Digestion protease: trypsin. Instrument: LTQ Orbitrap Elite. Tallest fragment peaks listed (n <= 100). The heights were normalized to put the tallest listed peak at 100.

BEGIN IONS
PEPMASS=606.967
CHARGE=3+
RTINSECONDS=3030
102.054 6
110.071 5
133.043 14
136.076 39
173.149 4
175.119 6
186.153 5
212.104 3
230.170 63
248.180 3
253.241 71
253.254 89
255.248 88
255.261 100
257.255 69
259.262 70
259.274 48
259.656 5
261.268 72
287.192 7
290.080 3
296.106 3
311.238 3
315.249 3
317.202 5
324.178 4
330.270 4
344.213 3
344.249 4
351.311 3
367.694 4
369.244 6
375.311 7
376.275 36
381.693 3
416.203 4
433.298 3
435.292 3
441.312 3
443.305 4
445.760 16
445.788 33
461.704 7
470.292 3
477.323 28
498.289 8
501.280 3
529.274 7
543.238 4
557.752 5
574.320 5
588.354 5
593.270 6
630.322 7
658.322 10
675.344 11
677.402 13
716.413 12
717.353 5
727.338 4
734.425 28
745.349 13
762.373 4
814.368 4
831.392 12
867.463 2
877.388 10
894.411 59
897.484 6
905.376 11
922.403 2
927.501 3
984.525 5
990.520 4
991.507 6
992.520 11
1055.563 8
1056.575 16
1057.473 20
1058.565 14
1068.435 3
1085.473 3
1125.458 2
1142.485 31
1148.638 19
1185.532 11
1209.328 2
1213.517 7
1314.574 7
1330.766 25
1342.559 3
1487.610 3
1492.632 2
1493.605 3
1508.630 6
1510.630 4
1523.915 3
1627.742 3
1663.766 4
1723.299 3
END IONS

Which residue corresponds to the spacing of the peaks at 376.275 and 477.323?
Measured gap 101.048 versus residue mass 101.048: a match to threonine (T).

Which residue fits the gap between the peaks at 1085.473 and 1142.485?
The residue matching the gap of 57.012 is glycine (G), residue mass 57.021.

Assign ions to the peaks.
102.054 = imm E; 133.043 = imm C(cam); 136.076 = imm Y; 230.170 = cleaved tag; 376.275 = y1; 381.693 = b4^2+; 461.704 = b5^2+; 477.323 = y2; 529.274 = b2-NH3; 543.238 = b6^2+; 588.354 = y3-H2O; 658.322 = b3-NH3; 675.344 = b3; 677.402 = y4; 716.413 = y5-H2O; 734.425 = y5; 745.349 = b4-NH3; 762.373 = b4; 894.411 = a5; 897.484 = y6; 905.376 = b5-NH3; 922.403 = b5; 1057.473 = a6; 1068.435 = b6-NH3; 1085.473 = b6; 1125.458 = b7-NH3; 1142.485 = b7; 1185.532 = a8; 1213.517 = b8; 1314.574 = a9; 1342.559 = b9

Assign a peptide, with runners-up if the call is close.
#1 [+229.1629]-RC[+57.0215]ESC[+57.0215]YGAETK[+229.1629] (confidence 0.99)

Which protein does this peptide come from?
Endoplasmic reticulum-Golgi intermediate compartment protein 3 (MGAL_10B076836, A0A8B6GX13), residues 146 to 156 (not unique: other genes encoding it, 1).

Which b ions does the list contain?
b3, b4, b5, b6, b7, b8 and b9.

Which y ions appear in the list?
y1, y2, y4, y5 and y6.